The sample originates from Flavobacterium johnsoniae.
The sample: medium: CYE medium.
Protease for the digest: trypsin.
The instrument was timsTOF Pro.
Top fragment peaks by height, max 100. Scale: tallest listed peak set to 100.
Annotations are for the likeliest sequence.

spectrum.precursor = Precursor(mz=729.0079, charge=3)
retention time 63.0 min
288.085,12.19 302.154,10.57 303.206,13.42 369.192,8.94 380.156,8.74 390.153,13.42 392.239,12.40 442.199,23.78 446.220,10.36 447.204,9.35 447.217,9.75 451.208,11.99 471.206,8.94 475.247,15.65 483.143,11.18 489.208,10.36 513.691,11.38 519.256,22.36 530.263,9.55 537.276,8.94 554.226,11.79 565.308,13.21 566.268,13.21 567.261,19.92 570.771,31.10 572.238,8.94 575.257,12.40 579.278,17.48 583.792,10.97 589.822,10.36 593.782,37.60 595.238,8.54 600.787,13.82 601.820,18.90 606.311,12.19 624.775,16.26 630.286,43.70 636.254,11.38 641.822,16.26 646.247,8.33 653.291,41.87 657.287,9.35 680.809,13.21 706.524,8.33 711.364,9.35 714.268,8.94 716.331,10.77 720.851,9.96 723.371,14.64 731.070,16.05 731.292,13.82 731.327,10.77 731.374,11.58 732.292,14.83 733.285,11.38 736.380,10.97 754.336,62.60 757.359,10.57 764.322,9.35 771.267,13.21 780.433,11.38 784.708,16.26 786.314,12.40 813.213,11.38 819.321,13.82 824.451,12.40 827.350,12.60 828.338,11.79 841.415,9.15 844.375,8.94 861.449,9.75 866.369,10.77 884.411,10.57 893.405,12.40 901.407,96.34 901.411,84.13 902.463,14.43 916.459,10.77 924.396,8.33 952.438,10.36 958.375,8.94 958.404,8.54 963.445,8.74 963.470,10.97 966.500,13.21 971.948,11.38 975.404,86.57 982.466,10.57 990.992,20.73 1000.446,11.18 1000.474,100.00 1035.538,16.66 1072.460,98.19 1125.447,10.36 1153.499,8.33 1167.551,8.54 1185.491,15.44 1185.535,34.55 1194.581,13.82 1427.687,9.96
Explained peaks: {"y6": 653.291, "y7 +T": 754.336, "y8 +F": 901.407, "y8²⁺": 451.208, "y9 +V": 1000.474, "b6": 630.286, "b9 +ETD": 975.404, "b10 +P": 1072.460, "b11 +I": 1185.535, "y8-H2O²⁺": 442.199, "y9-H2O": 982.466, "b9-NH3": 958.375}
Candidates:
1) IMAEGQETDPIVFTSNSSMK 90%
Elemental formula: C92H149N23O34S2
Monoisotopic mass: 2184.0079 Da
Intensity explained: 35%
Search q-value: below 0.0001
From protein: T9SS C-terminal target domain-containing protein (SAMN05444388_104392, A0A1M5N246)
Organism: Flavobacterium johnsoniae